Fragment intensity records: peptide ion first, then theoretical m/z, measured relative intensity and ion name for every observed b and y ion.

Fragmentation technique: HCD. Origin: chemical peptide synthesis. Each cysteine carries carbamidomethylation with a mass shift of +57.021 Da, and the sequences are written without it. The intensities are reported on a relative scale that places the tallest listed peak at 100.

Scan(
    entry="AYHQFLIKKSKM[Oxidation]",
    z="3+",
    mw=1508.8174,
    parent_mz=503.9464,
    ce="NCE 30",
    peakList=[(166.053,19,"y_1"),(235.108,10,"b_2"),(255.141,2,"y_4^2"),(294.148,4,"y_2"),(319.189,11,"y_5^2"),(372.167,15,"b_3"),(375.731,6,"y_6^2"),(380.692,4,"b_6^2"),(381.180,12,"y_3"),(432.273,4,"y_7^2"),(500.225,6,"b_4"),(505.807,8,"y_8^2"),(509.275,24,"y_4"),(569.836,29,"y_9^2"),(608.846,2,"b_10^2"),(637.370,24,"y_5"),(638.366,100,"y_10^2"),(647.294,13,"b_5"),(672.893,8,"b_11^2"),(719.897,7,"y_11^2"),(750.454,11,"y_6"),(760.378,17,"b_6"),(863.538,5,"y_7"),(873.462,6,"b_7"),(1010.607,6,"y_8")]
)

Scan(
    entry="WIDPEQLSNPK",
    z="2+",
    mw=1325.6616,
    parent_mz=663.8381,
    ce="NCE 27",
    peakList=[(244.166,10,"y_2"),(300.171,26,"b_2"),(358.208,5,"y_3"),(415.198,20,"b_3"),(445.241,9,"y_4"),(456.743,14,"y_8^2"),(514.256,13,"y_9^2"),(558.325,7,"y_5"),(686.383,6,"y_6"),(815.426,4,"y_7"),(912.479,76,"y_8"),(1027.505,100,"y_9"),(1083.510,1,"b_9"),(1140.589,11,"y_10")]
)

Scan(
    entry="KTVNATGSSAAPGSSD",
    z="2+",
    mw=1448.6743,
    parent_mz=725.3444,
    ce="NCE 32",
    peakList=[(221.077,7,"y_2"),(308.109,4,"y_3"),(365.130,2,"y_4"),(462.183,100,"y_5"),(514.298,3,"b_5"),(533.220,8,"y_6"),(615.346,2,"b_6"),(672.367,1,"b_7"),(759.400,2,"b_8"),(846.432,2,"b_9"),(917.469,8,"b_10"),(988.506,35,"b_11"),(1142.580,1,"b_13")]
)